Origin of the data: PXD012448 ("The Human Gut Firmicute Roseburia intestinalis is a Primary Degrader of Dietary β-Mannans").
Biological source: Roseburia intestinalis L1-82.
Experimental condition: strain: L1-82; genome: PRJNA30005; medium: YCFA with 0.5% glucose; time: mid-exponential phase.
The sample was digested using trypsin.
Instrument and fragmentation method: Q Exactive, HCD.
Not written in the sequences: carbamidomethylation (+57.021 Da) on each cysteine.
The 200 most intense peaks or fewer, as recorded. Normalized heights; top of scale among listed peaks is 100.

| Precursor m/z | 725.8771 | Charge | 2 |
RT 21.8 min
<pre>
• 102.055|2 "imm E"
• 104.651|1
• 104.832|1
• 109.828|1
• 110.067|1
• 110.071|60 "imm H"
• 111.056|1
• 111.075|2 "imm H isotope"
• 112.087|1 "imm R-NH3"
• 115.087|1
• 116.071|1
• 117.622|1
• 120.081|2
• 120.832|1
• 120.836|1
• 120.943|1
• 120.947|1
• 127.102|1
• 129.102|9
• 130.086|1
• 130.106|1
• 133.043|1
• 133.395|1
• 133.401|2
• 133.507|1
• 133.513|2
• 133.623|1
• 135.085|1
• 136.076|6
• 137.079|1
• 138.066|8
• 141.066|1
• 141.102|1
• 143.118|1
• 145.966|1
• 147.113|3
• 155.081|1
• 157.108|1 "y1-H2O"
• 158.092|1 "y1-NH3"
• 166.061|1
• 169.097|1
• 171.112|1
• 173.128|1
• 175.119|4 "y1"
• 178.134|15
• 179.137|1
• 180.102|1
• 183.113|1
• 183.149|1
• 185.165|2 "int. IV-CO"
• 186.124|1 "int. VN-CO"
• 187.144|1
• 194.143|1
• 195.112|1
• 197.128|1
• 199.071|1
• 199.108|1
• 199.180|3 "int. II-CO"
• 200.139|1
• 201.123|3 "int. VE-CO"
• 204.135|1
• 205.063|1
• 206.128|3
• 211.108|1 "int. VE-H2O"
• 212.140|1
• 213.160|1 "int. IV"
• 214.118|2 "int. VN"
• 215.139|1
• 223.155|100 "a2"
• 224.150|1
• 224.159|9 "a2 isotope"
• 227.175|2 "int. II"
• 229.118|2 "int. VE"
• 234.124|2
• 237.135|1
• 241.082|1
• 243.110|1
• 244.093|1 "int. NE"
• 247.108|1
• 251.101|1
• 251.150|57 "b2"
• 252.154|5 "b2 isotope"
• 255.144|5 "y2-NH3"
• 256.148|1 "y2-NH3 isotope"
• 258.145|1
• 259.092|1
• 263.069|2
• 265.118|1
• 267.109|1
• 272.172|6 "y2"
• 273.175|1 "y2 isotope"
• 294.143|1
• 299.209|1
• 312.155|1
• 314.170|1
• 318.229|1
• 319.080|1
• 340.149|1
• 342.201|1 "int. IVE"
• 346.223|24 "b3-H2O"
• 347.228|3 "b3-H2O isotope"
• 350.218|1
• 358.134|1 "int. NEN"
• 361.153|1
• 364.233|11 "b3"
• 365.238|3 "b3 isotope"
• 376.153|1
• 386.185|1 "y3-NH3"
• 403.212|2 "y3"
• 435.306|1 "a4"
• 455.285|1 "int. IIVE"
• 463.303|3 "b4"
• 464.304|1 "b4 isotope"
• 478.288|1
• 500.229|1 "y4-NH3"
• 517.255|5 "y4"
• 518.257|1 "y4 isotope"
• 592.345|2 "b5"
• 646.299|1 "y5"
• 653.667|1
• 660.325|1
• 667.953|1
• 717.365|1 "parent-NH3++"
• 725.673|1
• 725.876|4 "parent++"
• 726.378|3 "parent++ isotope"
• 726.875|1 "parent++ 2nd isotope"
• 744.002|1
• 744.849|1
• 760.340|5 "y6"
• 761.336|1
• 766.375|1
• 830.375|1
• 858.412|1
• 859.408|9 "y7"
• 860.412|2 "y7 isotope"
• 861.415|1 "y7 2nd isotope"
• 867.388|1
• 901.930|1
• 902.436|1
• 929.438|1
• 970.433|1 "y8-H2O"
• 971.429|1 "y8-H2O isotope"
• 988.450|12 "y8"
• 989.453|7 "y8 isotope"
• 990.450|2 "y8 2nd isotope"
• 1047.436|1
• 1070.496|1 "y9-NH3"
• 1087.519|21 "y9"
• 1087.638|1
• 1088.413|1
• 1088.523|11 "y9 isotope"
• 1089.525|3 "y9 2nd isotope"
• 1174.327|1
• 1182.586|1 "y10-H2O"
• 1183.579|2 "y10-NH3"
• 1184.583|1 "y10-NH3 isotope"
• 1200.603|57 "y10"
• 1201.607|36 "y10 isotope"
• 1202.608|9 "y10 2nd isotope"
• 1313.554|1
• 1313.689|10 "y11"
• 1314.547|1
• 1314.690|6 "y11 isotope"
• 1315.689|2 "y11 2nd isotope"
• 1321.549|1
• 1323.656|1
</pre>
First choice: HIIVEVNENMPR [0.99]
PTMs: none
Elemental formula: C62H103N19O19S
Theoretical neutral mass: 1449.7398 Da
Share of listed intensity explained: 84%
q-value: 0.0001
Observed mass: 1449.740 Da